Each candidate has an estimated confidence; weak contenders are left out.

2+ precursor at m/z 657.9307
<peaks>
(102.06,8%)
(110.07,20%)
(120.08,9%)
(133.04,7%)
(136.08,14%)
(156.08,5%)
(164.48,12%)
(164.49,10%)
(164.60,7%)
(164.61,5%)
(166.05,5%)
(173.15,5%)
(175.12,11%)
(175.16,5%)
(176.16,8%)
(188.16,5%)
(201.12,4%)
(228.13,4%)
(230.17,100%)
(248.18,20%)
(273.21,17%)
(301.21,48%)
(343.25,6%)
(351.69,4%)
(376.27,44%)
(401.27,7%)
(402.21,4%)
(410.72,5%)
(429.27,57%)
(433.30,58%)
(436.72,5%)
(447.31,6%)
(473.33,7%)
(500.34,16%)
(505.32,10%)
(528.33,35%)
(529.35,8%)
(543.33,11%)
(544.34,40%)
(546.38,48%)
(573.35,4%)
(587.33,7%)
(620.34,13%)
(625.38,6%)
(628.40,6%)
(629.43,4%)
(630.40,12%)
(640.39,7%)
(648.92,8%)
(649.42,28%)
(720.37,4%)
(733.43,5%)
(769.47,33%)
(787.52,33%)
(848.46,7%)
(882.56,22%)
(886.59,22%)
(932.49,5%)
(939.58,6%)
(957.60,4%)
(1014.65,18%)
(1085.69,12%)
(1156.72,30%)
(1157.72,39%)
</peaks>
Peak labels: internal QV = 228.13; intact tag = 230.17; a1 = 273.21; b1 = 301.21; y1 = 376.27; a2 = 401.27; b2 = 429.27; y2 = 433.30; a3 = 500.34; b3 = 528.33; y3-17 = 529.35; y3 = 546.38; parent-18(2+) = 648.92; parent-17(2+) = 649.42; b5 = 769.47; y5 = 787.52; b6 = 882.56; y6 = 886.59; b7 = 939.58; y7 = 1014.65
ID: [+229.1629]-AQVQILGK[+229.1629] [near certain, 99%]
Modifications: a TMT 6/10/11-plex tag on the N-terminus and a TMT 6/10/11-plex tag on K8
Calculated mass: 1313.8437 Da
Precursor mass error: +2.4 ppm
Matched intensity: 59%
Source protein: Alanine racemase (alr, A0ABX6NIQ9)
Location: 307-314
Protein's organism: Oceanidesulfovibrio marinus
Neutral mass: 1313.847 Da
Order taken from the database: Q4-I5

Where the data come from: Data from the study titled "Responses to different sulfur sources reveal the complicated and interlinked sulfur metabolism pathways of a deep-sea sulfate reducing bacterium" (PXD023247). Organism: Oceanidesulfovibrio marinus. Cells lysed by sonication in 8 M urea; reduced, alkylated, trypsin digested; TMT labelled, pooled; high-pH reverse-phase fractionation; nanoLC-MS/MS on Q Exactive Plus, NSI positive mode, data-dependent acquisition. Conditions of this sample: run type: fraction series; strain: CS1; material: cells. The digest was prepared with trypsin. Instrument used: Q Exactive Plus. Fragmentation used: HCD.